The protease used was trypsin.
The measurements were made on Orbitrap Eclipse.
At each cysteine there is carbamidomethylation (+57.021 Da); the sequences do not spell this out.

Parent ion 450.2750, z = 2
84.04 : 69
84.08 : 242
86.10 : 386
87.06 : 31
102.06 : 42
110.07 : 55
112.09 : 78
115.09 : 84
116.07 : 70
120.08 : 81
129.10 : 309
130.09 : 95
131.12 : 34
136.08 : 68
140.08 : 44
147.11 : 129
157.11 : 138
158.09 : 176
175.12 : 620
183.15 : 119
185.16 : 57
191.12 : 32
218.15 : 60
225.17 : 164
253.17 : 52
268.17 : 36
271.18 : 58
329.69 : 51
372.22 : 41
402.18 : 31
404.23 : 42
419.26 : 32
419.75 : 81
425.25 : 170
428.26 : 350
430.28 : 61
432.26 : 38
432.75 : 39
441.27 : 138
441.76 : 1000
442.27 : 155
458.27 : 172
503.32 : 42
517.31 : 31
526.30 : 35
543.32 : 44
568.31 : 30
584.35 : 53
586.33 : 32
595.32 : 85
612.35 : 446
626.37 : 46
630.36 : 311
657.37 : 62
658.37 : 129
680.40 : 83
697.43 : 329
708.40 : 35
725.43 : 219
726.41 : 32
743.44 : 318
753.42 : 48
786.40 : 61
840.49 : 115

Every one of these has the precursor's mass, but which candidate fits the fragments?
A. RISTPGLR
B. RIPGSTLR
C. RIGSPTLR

Select A (RISTPGLR). Tally of matched b and y ions: 9 for A, 6 for B and 6 for C.

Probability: 0.99
Peak identities: 86.10 [imm(L/I)], 112.09 [imm(R-NH3)], 157.11 [y(1)-H2O], 158.09 [y(1)-NH3], 175.12 [y(1)], 253.17 [b(2)-NH3], 268.17 [internal PGL], 271.18 [y(2)-NH3], 372.22 [y(7)++], 425.25 [y(4)-NH3], 430.28 [a(4)], 441.27 [p-H2O++], 441.76 [p-NH3++], 442.27 [y(4)], 458.27 [b(4)], 526.30 [y(5)-NH3], 543.32 [y(5)], 584.35 [a(6)], 595.32 [b(6)-NH3], 612.35 [b(6)], 630.36 [y(6)], 697.43 [a(7)], 708.40 [b(7)-NH3], 725.43 [b(7)], 726.41 [y(7)-NH3], 743.44 [y(7)]